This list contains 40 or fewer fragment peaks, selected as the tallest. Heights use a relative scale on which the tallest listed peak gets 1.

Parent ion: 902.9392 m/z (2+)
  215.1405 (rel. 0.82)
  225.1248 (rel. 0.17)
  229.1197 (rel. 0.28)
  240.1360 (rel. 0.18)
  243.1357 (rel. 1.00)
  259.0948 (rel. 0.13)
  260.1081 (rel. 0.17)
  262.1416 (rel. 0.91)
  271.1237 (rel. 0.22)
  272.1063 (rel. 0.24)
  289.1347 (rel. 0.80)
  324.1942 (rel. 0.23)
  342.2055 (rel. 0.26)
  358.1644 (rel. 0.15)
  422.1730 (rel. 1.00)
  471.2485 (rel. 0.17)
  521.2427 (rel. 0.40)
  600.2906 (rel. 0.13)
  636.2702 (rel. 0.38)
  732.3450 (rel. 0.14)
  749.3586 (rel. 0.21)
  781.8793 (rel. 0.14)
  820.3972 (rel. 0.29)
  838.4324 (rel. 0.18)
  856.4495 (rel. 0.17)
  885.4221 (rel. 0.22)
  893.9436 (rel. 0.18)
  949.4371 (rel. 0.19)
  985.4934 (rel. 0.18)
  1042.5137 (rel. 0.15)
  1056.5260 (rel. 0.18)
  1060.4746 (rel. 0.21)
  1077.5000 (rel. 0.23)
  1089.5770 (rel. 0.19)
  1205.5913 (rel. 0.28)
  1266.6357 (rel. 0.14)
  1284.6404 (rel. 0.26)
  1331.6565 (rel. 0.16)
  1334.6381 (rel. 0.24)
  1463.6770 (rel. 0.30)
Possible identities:
- ELVEEKQEALDVC[Carbamidomethyl]KD: 0.99
Precursor error: +4.3 ppm; Intensity explained: 89%; Bonds covered: 12 of 14; Protein match: Malate dehydrogenase (692952, A0A8R2C7F7); Organism: Bombyx mori; Residues whose order the peaks leave open: E1-L2, K14-D15
Fragment assignments: 215.1405 a2, 225.1248 b2-H2O, 229.1197 internal-VE, 243.1357 b2, 259.0948 internal-EE, 260.1081 internal-VC[Carbamidomethyl], 262.1416 y2, 289.1347 internal-C[Carbamidomethyl]K, 324.1942 b3-H2O, 342.2055 b3, 358.1644 internal-VEE, 422.1730 y3, 471.2485 b4, 521.2427 y4, 600.2906 b5, 636.2702 y5, 732.3450 y12²⁺, 749.3586 y6, 781.8793 y13²⁺, 820.3972 y7, 838.4324 b7-H2O, 856.4495 b7, 893.9436 p-H2O²⁺, 949.4371 y8, 985.4934 b8, 1056.5260 b9, 1060.4746 y9-NH3, 1077.5000 y9, 1205.5913 y10, 1266.6357 b11-H2O, 1284.6404 b11, 1334.6381 y11, 1463.6770 y12

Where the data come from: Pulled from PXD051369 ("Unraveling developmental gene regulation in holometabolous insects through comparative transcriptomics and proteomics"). The sample is from Bombyx mori. Sample conditions: material: whole animal; time: egg, freshly laid (white); stage: egg. Protease used: trypsin. The spectra come from Orbitrap Exploris 480, and fragmentation was by HCD.